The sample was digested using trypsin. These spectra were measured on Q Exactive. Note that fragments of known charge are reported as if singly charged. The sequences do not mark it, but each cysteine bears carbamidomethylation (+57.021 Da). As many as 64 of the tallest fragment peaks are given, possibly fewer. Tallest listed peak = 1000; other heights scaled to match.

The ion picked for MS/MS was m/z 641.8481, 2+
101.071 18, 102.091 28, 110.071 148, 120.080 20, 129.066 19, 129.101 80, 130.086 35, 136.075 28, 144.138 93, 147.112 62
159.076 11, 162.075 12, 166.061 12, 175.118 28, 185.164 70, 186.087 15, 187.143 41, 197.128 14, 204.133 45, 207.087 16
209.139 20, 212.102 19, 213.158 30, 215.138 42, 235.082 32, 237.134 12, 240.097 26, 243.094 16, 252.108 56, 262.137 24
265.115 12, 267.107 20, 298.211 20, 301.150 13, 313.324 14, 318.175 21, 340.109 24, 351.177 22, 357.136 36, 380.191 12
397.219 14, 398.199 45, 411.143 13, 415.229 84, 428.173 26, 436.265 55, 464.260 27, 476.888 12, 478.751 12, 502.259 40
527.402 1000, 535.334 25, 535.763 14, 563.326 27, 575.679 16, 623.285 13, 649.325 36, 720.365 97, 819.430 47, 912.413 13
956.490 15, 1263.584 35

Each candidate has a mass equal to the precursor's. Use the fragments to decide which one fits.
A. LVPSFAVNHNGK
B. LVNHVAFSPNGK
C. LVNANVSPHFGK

Answer: B, LVNHVAFSPNGK. A count of matched b and y ions gives 5 for A, 13 for B and 6 for C.

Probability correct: 0.99
Ion assignments: y1 147.112, y2 204.133, y3 318.175, y4 415.229, y5 502.259, y6 649.325, y7 720.365, y8 819.430, y9 956.490, y9²⁺ 478.751, b2 213.158, b4 464.260, b5 563.326, y1-H2O 129.101, y1-NH3 130.086, y3-NH3 301.150, y4-H2O 397.219, y4-NH3 398.199, a2 185.164, a4 436.265, a5 535.334, VNH internal 351.177, imm. H 110.071, imm. F 120.080